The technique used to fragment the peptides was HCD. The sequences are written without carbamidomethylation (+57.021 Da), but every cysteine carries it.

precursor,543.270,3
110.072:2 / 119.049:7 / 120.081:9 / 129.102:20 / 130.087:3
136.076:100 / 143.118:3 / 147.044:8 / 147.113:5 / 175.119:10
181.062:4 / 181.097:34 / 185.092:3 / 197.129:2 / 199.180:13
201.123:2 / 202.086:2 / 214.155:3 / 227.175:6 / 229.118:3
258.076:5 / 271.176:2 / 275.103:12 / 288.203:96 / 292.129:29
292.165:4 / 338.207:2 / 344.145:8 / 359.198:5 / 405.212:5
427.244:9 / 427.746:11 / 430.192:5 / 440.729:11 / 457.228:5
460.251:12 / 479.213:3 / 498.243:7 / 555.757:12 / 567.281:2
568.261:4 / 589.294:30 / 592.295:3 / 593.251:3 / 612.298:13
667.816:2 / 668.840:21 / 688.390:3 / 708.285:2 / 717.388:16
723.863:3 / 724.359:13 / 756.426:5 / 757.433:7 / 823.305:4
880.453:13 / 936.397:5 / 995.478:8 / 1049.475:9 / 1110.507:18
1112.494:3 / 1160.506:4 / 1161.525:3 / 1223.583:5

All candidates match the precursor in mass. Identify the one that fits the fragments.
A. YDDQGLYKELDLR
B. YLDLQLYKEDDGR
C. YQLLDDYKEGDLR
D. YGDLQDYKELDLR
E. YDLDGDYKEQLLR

Option C.

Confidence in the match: 99%
Labelled peaks:
175.12  y1
288.20  y2
460.25  y4
589.29  y5
717.39  y6
359.20  y6++
880.45  y7
440.73  y7++
995.48  y8
498.24  y8++
1110.51  y9
555.76  y9++
1223.58  y10
612.30  y10++
668.84  y11++
292.13  b2
405.21  b3
271.18  y2-NH3
723.86  y12-H2O++
724.36  y12-NH3++
275.10  b2-NH3
199.18  int. LL-CO
201.12  int. LD-CO
227.18  int. LL
229.12  int. LD
292.17  int. YK
344.15  int. LDD
430.19  int. KEGD
457.23  int. LLDD
136.08  imm. Y